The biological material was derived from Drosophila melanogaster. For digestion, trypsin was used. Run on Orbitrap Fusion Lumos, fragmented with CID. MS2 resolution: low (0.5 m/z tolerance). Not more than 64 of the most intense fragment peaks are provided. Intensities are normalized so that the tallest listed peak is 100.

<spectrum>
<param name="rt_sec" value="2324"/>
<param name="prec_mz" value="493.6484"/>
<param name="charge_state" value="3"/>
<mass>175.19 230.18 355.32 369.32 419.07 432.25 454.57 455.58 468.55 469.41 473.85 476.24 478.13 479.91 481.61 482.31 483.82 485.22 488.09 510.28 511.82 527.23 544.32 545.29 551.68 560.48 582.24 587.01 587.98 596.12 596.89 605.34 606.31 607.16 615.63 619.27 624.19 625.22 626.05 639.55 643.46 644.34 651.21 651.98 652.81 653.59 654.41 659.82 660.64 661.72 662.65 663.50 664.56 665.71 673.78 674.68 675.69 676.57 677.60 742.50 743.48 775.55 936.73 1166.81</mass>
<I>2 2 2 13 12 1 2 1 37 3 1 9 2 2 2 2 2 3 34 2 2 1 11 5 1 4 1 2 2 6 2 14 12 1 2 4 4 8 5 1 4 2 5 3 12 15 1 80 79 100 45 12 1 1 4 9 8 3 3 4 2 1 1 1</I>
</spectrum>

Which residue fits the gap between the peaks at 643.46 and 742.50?
The distance between the peaks is 99.04, which fits the residue mass of valine (V), 99.07.

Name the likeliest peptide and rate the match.
[TMTpro]-K[TMTpro]VVPSANR
Confidence: confident, 98%

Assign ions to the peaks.
  369.32 b1^2
  419.07 b2^2
  468.55 b3^2
  488.09 precursor-H2O^3
  544.32 y5
  545.29 y5 13C
  560.48 b5^2
  587.01 b6-H2O^2
  596.12 b6^2
  643.46 y6
  652.81 b7^2
  742.50 y7
  743.48 y7 13C

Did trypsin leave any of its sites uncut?
n = 1; after K1.

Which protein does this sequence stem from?
Large ribosomal subunit protein uL2 (RpL8, Q9V3G1), residues 156 to 163; the same sequence is also encoded elsewhere (other genes: 1).